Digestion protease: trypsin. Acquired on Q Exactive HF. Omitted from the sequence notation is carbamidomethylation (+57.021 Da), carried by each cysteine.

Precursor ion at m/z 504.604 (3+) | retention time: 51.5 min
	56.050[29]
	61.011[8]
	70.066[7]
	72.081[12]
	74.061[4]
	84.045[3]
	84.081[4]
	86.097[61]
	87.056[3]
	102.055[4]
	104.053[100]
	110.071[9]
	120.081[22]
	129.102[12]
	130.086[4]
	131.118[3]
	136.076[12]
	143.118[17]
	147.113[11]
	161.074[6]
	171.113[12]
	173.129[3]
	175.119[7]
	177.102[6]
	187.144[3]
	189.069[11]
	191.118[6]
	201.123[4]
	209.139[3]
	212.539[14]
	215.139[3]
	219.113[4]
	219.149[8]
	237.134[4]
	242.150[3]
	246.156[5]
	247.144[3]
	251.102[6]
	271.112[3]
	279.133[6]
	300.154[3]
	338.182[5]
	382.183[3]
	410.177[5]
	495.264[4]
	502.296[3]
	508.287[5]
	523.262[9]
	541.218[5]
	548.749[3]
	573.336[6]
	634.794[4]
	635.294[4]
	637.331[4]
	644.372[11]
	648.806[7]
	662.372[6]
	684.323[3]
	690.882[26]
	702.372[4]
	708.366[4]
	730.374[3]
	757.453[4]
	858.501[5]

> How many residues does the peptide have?
The peptide is 16 residues long.

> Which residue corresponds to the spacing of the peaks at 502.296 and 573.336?
Gap of 71.040 observed, consistent with residue mass 71.037 for alanine (A).

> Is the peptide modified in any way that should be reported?
No.

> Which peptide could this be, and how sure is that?
- MGGASHITIAANAGIK | 99%

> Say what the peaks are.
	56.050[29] [unassigned]
	61.011[8] [unassigned]
	70.066[7] [unassigned]
	72.081[12] [unassigned]
	74.061[4] [y1^2]
	84.045[3] [unassigned]
	84.081[4] [K-NH3 immonium]
	86.097[61] [L/I immonium]
	87.056[3] [N immonium]
	102.055[4] [unassigned]
	104.053[100] [M immonium]
	110.071[9] [H immonium]
	120.081[22] [unassigned]
	129.102[12] [y1-H2O]
	130.086[4] [y1-NH3]
	131.118[3] [unassigned]
	136.076[12] [unassigned]
	143.118[17] [int GI-CO]
	147.113[11] [y1]
	161.074[6] [a2]
	171.113[12] [int GI]
	173.129[3] [unassigned]
	175.119[7] [unassigned]
	177.102[6] [unassigned]
	187.144[3] [int IT-CO]
	189.069[11] [b2]
	191.118[6] [unassigned]
	201.123[4] [unassigned]
	209.139[3] [unassigned]
	212.539[14] [unassigned]
	215.139[3] [int IT]
	219.113[4] [unassigned]
	219.149[8] [unassigned]
	237.134[4] [unassigned]
	242.150[3] [int AGI]
	246.156[5] [unassigned]
	247.144[3] [unassigned]
	251.102[6] [unassigned]
	271.112[3] [b6^2]
	279.133[6] [unassigned]
	300.154[3] [unassigned]
	338.182[5] [int SHI]
	382.183[3] [unassigned]
	410.177[5] [unassigned]
	495.264[4] [unassigned]
	502.296[3] [y5]
	508.287[5] [unassigned]
	523.262[9] [unassigned]
	541.218[5] [b6]
	548.749[3] [unassigned]
	573.336[6] [y6]
	634.794[4] [unassigned]
	635.294[4] [unassigned]
	637.331[4] [unassigned]
	644.372[11] [y7]
	648.806[7] [unassigned]
	662.372[6] [y14^2]
	684.323[3] [unassigned]
	690.882[26] [y15^2]
	702.372[4] [unassigned]
	708.366[4] [unassigned]
	730.374[3] [unassigned]
	757.453[4] [y8]
	858.501[5] [y9]

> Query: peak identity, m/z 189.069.
Peak at m/z 189.069, assigned b2: the first 2 residues (MG), charge 1+.

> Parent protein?
Chlorophyll synthesis pathway protein BchC (CNAG_01558, J9VU15), residues 185 to 200.